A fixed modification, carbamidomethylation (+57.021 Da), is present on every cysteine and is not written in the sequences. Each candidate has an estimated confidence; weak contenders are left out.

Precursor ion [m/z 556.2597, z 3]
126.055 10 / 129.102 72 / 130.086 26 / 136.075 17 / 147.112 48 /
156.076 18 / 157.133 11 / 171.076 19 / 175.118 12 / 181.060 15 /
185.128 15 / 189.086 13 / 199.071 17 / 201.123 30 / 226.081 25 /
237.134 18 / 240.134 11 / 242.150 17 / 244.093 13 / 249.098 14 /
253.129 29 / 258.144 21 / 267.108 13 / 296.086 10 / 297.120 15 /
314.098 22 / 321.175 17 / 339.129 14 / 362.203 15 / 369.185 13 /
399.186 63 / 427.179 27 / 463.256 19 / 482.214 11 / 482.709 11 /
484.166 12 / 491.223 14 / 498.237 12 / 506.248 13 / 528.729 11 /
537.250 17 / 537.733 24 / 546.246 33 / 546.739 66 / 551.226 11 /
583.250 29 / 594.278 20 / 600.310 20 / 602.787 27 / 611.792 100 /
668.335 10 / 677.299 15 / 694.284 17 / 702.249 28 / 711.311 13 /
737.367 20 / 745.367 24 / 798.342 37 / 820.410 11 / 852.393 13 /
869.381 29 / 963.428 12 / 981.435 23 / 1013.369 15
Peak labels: y1-H2O (129.102) | y1-NH3 (130.086) | y1 (147.112) | a2 (189.086) | b2-H2O (199.071) | int. LQ (242.150) | y2-NH3 (258.144) | b3-H2O (314.098) | y3 (362.203) | y6++ (369.185) | b4-H2O (427.179) | y8-H2O++ (482.214) | y8-NH3++ (482.709) | y8++ (491.223) | y9-H2O++ (546.246) | y9-NH3++ (546.739) | y5 (600.310) | y10-H2O++ (602.787) | y10++ (611.792) | y11++ (668.335) | y6 (737.367) | b7-NH3 (798.342) | y7 (852.393) | y8-H2O (963.428) | y8 (981.435)
Proposed sequence: ESDILQEDHHTSQK, probability 99%
Modifications: none
Theoretical neutral mass: 1665.7594 Da
Precursor error: -1.3 ppm
Protein: Telomere-associated protein RIF1 (RIF1, Q5UIP0)
Position in protein: 2106-2119
Protein's organism: Homo sapiens
Observed mass: 1665.757 Da
Order not fixed by the main ion series: E1-D3, L5-Q6, H10-T11, S12-Q13

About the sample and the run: The sample under study is from Homo sapiens. Recorded for this sample: strain: K562; treatment: none (nuclear proteome); extract: nuclear extract, FASP digest; method: label-free, SAX fractionation; fraction: SAX pH 8. The experiment used HCD for fragmentation.